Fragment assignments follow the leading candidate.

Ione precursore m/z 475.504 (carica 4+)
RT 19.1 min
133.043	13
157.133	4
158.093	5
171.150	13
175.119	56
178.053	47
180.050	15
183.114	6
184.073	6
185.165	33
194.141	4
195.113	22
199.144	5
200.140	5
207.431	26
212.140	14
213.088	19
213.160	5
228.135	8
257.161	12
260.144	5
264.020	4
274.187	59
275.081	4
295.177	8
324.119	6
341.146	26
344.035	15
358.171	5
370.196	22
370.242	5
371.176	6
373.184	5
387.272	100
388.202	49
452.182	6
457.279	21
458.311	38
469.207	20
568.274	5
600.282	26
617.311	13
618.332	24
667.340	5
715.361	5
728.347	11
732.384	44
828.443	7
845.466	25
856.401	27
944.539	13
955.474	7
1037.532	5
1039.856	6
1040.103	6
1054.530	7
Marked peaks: 175.12: y1 +R, 274.19: y2 +V, 387.27: y3 +I, 194.14: y3^2, 458.31: y4 +A, 618.33: y5 +C[Carbamidomethyl], 732.38: y6 +N, 845.47: y7 +I, 944.54: y8 +V, 260.14: b2 +KM, 388.20: b3 +Q, 600.28: b5 +PD, 728.35: b6 +Q, 856.40: b7 +Q, 955.47: b8 +V, 1054.53: b9 +V, 158.09: y1-NH3, 257.16: y2-NH3, 370.24: y3-NH3, 715.36: y6-NH3, 828.44: y7-NH3, 370.20: b3-H2O, 371.18: b3-NH3, 171.15: internal VV-CO, 185.17: internal VI-CO, 199.14: internal VV, 200.14: internal QV-CO, 213.09: internal PD, 213.16: internal VI, 228.14: internal QV, 275.08: internal NC[Carbamidomethyl], 341.15: internal QPD, 469.21: internal QPDQ, 568.27: internal PDQQV, 667.34: internal PDQQVV, 133.04: immonium C(cam)
Match: KMQPDQQVVINC[Carbamidomethyl]AIVR (0.99)
Modifications: carbamidomethylation on C12
Elemental formula: C80H139N25O24S2
Calculated monoisotopic mass: 1897.9866 Da
Intensity explained: 75%
Cleavages seen: 13 of 15
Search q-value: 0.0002
Species: Homo sapiens
Residues whose order the peaks leave open: K1-M2, P4-D5

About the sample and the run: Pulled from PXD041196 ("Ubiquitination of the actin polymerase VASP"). The sample material stems from Homo sapiens. The study maps ubiquitination sites on the actin polymerase VASP. Myc-tagged human VASP was expressed in HEK293 cells treated with the proteasome inhibitor MG-132, immunoprecipitated, gel-purified and digested with ArgC or trypsin to identify ubiquitinated lysines. The sample: strain: HEK293; material: immunoprecipitated Myc-VASP gel band; genotype: overexpression of Myc-tagged human VASP; treatment: MG-132; dose: 10 µM; time: 1 h; extract: Myc immunoprecipitation. Proteins were proteolysed with trypsin. How were the spectra acquired? On Q Exactive HF, using HCD.